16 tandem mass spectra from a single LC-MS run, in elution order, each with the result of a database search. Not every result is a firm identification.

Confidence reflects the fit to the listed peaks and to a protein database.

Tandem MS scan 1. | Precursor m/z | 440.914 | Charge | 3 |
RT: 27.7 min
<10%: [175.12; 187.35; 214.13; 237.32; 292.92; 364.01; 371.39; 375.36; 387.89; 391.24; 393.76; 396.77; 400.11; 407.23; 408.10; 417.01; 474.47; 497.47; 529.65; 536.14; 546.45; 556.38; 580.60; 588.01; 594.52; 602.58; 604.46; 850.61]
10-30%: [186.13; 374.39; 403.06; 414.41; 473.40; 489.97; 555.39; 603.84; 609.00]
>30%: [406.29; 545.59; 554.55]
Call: NVEKTFEVAKR (very high)
Intensity explained: 58%
Identified fragments: 175.12 = y1 | 374.39 = y3 | 473.40 = y4 | 237.32 = y4(2+) | 602.58 = y5 | 850.61 = y7 | 489.97 = y8(2+) | 554.55 = y9(2+) | 603.84 = y10(2+) | 403.06 = y10(3+) | 214.13 = b2 | 545.59 = y9-H2O(2+) | 186.13 = a2

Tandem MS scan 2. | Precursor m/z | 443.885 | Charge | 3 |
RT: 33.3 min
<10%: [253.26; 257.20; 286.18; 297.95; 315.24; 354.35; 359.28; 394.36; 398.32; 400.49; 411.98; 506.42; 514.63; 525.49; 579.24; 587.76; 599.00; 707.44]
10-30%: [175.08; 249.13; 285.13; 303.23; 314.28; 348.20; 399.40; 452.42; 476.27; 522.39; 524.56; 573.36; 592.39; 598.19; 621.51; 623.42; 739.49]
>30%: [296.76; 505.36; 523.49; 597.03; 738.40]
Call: TRMSFDSAMKR (very high)
Intensity explained: 43%
Identified fragments: 175.08 = y1 | 303.23 = y2 | 505.36 = y4 | 253.26 = y4(2+) | 592.39 = y5 | 296.76 = y5(2+) | 707.44 = y6 | 354.35 = y6(2+) | 476.27 = b4 | 623.42 = b5 | 738.40 = b6 | 514.63 = b9(2+) | 506.42 = y4+i | 739.49 = b6+i

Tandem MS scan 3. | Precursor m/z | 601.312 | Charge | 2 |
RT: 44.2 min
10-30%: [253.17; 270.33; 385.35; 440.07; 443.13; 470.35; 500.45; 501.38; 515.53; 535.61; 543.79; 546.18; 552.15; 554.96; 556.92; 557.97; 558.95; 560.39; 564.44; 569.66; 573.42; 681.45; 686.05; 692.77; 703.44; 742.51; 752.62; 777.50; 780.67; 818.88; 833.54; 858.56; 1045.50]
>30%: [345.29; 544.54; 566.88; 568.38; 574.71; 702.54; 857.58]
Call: LRDDLEDVAR (very high)
Intensity explained: 34%
Identified fragments: 345.29 = y3 | 702.54 = y6 | 270.33 = b2 | 385.35 = b3 | 500.45 = b4 | 742.51 = b6 | 857.58 = b7 | 703.44 = y6+i | 858.56 = b7+i

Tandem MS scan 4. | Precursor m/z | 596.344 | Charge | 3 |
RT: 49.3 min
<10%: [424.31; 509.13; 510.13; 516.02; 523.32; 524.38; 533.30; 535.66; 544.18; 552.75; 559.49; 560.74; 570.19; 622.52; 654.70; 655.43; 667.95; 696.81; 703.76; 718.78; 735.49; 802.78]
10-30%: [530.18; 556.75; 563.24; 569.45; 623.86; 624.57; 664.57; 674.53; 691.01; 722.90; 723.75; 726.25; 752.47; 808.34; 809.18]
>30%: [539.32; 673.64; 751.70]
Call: ATIGVVAGGGRTEKPFVK (high)
Intensity explained: 47%
Identified fragments: 623.86 = y12(2+) | 673.64 = y13(2+) | 722.90 = y14(2+) | 751.70 = y15(2+) | 808.34 = y16(2+) | 539.32 = y16(3+) | 726.25 = b9 | 424.31 = b5-H2O

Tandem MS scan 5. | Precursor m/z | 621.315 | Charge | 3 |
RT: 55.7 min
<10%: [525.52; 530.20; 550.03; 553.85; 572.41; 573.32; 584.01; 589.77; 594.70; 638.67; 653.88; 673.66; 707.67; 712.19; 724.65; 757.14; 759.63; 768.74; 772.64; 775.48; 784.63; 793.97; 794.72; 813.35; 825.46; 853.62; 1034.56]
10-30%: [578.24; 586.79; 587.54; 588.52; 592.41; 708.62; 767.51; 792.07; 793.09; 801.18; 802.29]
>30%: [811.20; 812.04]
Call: LQSSTGKTLDEDPMLAR (high)
Intensity explained: 33%
Identified fragments: 587.54 = y5 | 530.20 = y9(2+) | 767.51 = y14(2+) | 811.20 = y15(2+) | 584.01 = y16(3+) | 813.35 = y7-H2O

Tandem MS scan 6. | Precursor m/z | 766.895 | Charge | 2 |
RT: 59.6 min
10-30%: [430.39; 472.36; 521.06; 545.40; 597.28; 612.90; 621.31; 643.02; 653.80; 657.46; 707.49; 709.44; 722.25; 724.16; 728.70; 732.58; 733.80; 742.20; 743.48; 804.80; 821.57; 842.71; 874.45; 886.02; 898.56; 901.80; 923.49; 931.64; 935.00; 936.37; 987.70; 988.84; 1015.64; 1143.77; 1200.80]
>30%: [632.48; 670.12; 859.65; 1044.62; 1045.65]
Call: FNAGVGGAVQSDGVVR (very high)
Intensity explained: 42%
Identified fragments: 430.39 = y4 | 545.40 = y5 | 632.48 = y6 | 859.65 = y8 | 987.70 = y10 | 1044.62 = y11 | 1143.77 = y12 | 1200.80 = y13 | 743.48 = y7-NH3 | 472.36 = b5-NH3 | 657.46 = b8-NH3 | 1045.65 = y11+i

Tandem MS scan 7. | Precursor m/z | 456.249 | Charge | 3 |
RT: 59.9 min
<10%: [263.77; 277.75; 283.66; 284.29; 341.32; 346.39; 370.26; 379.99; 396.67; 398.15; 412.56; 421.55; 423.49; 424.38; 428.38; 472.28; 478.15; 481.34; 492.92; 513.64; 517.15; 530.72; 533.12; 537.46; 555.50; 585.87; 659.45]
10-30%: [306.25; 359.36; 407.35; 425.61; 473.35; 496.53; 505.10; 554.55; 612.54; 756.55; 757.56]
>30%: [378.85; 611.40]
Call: RIGNLGPWNPSR (high)
Intensity explained: 69%
Identified fragments: 359.36 = y3 | 473.35 = y4 | 659.45 = y5 | 756.55 = y6 | 378.85 = y6(2+) | 407.35 = y7(2+) | 554.55 = b5 | 277.75 = b5(2+) | 611.40 = b6 | 306.25 = b6(2+) | 505.10 = b9(2+) | 341.32 = y3-H2O | 424.38 = b4-NH3 | 537.46 = b5-NH3 | 555.50 = b5+i | 612.54 = b6+i | 757.56 = y6+i

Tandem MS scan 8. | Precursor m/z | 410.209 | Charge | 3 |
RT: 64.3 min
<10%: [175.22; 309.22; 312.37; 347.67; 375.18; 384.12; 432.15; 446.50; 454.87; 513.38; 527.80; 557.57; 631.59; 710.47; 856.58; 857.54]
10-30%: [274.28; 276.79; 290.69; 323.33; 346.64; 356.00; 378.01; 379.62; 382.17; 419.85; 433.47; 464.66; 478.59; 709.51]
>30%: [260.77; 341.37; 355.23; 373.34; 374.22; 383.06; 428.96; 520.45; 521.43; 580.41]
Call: M(+15.99)REFEFVVR (very high)
Intensity explained: 62%
Identified fragments: 175.22 = y1 | 274.28 = y2 | 373.34 = y3 | 520.45 = y4 | 260.77 = y4(2+) | 580.41 = b4 | 290.69 = b4(2+) | 709.51 = b5 | 355.23 = b5(2+) | 856.58 = b6 | 428.96 = b6(2+) | 478.59 = b7(2+) | 527.80 = b8(2+) | 631.59 = y5-H2O | 419.85 = b6-H2O(2+) | 521.43 = y4+i | 710.47 = b5+i

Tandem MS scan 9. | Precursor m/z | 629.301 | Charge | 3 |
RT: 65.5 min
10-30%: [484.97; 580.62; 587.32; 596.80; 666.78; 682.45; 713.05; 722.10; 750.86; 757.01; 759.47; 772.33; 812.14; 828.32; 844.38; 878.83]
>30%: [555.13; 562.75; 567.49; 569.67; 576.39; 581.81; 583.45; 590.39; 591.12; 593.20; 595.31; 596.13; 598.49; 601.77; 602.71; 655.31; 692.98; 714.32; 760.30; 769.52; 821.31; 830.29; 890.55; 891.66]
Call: MNESGHQVLMEQDVLR (high)
Intensity explained: 19%
Identified fragments: 759.47 = y6 | 890.55 = y7 | 713.05 = y12(2+) | 821.31 = y14(2+) | 692.98 = b12(2+) | 812.14 = y14-H2O(2+) | 891.66 = y7+i

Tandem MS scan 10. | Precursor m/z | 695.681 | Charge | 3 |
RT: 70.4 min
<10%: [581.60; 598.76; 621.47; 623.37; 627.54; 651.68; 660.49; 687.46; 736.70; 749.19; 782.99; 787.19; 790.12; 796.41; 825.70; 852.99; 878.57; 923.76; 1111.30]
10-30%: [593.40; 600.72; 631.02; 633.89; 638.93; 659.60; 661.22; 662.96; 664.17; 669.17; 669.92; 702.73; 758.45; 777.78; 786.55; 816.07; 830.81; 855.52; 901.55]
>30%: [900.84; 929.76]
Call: VSVPLERDDGSTAVYTGYR (low)
Identified fragments: 758.45 = y6 | 900.84 = y16(2+) | 633.89 = y17(3+) | 662.96 = y18(3+) | 878.57 = b8-H2O | 786.55 = b15-H2O(2+) or y14-H2O(2+)

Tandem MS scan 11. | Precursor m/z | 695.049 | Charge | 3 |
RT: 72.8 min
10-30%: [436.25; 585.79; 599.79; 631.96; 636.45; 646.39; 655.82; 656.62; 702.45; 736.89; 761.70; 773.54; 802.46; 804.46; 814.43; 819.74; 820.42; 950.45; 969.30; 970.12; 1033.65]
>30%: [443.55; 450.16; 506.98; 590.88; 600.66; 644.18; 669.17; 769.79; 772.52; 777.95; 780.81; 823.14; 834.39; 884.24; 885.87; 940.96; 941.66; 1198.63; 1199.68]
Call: AIEHREYLADIGLREIGK (very high)
Intensity explained: 48%
Identified fragments: 772.52 = y7 | 443.55 = y8(2+) | 950.45 = y16(2+) | 506.98 = b8(2+) | 1198.63 = b10 | 599.79 = b10(2+) | 819.74 = b14(2+) | 884.24 = b15(2+) | 940.96 = b16(2+) | 969.30 = b17(2+) | 646.39 = b17(3+) | 450.16 = y12(3+) or b7(2+) | 590.88 = y15(3+) or b10-H2O(2+) | 885.87 = y15(2+) or y8 | 773.54 = y7+i | 1199.68 = b10+i

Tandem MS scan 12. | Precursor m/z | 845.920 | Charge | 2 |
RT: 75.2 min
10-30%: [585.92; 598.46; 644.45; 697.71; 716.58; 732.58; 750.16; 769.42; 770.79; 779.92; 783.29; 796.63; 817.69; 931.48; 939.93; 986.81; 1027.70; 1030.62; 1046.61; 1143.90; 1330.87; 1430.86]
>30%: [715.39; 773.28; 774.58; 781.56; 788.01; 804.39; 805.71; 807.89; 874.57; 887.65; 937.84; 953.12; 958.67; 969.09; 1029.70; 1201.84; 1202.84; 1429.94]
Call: DM(+15.99)GQTIAAGKVLEVNE (high)
Intensity explained: 32%
Identified fragments: 887.65 = y8 | 958.67 = y9 | 1029.70 = y10 | 804.39 = b8 | 1201.84 = b12 | 1330.87 = b13 | 1429.94 = b14 | 644.45 = b6-H2O | 1030.62 = y10+i | 1202.84 = b12+i | 1430.86 = b14+i

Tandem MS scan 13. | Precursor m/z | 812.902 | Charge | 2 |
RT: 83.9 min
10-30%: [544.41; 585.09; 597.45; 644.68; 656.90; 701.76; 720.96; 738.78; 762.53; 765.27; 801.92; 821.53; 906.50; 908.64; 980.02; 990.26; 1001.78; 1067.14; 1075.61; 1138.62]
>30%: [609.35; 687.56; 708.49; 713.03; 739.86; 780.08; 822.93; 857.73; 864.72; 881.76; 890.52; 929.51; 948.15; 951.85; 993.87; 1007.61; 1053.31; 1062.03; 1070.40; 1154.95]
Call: MELLDDSIVPEHAR (high)
Intensity explained: 16%
Identified fragments: 609.35 = y5 | 708.49 = y6 | 821.53 = y7 | 908.64 = y8 | 1138.62 = y10

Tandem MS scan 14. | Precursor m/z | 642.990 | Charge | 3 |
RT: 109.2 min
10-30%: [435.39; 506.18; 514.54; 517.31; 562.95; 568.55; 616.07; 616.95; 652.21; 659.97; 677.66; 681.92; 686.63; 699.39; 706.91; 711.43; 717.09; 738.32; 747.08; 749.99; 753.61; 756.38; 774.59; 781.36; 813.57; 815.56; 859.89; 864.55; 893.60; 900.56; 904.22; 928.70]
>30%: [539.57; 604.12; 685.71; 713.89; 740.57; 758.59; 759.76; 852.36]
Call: AAAFEPDIIVSGYSAYPR (high)
Intensity explained: 17%
Identified fragments: 435.39 = y3 | 756.38 = y6 | 813.57 = y7 | 900.56 = y8 | 815.56 = b8 | 514.54 = b10(2+) | 711.43 = b14(2+) | 747.08 = b15(2+) | 928.70 = y17(2+) or b9

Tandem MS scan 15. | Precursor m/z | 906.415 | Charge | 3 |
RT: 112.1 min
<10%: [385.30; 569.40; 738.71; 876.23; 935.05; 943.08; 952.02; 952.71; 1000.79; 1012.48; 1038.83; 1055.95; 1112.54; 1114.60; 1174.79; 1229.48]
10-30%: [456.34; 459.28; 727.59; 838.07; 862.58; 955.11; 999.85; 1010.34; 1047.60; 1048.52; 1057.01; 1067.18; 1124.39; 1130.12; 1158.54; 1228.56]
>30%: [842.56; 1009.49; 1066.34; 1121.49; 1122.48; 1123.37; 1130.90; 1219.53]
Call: EGTDALLDDLGEAHHTLHDAFPVED (high)
Intensity explained: 30%
Identified fragments: 459.28 = y4 | 838.07 = y15(2+) | 952.02 = y17(2+) | 1009.49 = y18(2+) | 1066.34 = y19(2+) | 1158.54 = y21(2+) | 1130.12 = b21(2+) | 1228.56 = b23(2+) | 943.08 = y17-H2O(2+) | 569.40 = b6-H2O | 1047.60 = b20-H2O(2+)

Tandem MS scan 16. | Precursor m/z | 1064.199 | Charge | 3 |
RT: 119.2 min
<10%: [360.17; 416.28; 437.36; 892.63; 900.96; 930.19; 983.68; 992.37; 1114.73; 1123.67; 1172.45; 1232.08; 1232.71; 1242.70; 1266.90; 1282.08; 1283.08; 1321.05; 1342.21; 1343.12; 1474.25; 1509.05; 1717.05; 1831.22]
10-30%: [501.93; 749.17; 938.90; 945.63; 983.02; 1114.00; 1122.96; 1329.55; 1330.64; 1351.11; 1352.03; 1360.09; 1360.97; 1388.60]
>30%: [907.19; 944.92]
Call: MLDLPVYDLMTSPARTATPDESVRDAVAR (high)
Intensity explained: 57%
Identified fragments: 416.28 = y4 | 437.36 = y8(2+) | 501.93 = y9(2+) | 1122.96 = y21(2+) | 749.17 = y21(3+) | 1360.09 = y25(2+) | 944.92 = y26(3+) | 983.02 = y27(3+) | 360.17 = b3 | 1330.64 = b24(2+) | 1388.60 = b25(2+) | 1509.05 = b28(2+) | 1114.00 = y21-H2O(2+) or y21-NH3(2+) | 1351.11 = y25-H2O(2+) or y25-NH3(2+)

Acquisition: The sample is from Haloferax volcanii. Nickel-chelating Sepharose affinity eluates dialyzed, trypsin digested, C18 desalted; nanoLC on 50 cm C18 column, Orbitrap Velos Pro, data-dependent CID or HCD MS/MS; Proteome Discoverer SEQUEST search. The sample: material: cytoplasmic extract, nickel affinity eluate; extract: His6-tag co-affinity isolation, tryptic digest. Proteins were subjected to digestion with trypsin. Setup: LTQ Orbitrap Velos, CID. MS2 resolution: low (0.5 m/z tolerance).